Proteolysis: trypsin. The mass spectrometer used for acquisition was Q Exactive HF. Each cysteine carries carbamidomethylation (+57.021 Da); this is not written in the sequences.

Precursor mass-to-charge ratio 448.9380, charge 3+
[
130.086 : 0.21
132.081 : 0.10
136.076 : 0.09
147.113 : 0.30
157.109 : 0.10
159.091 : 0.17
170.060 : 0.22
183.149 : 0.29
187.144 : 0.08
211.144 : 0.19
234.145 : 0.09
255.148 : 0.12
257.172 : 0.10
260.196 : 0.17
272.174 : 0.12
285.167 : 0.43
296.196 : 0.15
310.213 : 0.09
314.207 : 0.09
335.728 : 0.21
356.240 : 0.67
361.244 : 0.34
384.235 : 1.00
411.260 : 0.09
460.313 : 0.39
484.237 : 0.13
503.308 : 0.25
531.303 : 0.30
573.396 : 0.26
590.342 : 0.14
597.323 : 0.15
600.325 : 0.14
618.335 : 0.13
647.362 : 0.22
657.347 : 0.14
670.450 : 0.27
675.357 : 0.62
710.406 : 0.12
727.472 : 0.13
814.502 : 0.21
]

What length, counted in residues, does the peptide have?
The peptide is 12 residues long.

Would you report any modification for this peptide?
No modifications to list.

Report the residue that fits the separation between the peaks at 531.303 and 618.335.
Gap: 87.032 | Match: serine (S) | Residue mass: 87.032

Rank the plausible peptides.
RQVFSGPIVTLK
Conf.: confident, 99%

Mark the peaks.
y(1)-NH3 (130.086); y(1) (147.113); int. PI-CO (183.149); int. PI (211.144); a(2) (257.172); y(2) (260.196); b(2) (285.167); int. IVT-H2O (296.196); int. PIV (310.213); int. IVT (314.207); y(6)++ (335.728); a(3) (356.240); y(3) (361.244); b(3) (384.235); int. PIVT (411.260); y(4) (460.313); a(4) (503.308); b(4) (531.303); y(5) (573.396); a(5) (590.342); b(5)-H2O (600.325); b(5) (618.335); a(6) (647.362); b(6)-H2O (657.347); y(6) (670.450); b(6) (675.357); y(7) (727.472); y(8) (814.502)

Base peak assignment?
The peak at m/z 384.235 belongs to b(3), i.e. the first 3 residues (RQV), charge 1+.

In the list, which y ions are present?
y1, y2, y3, y4, y5, y6, y7 and y8.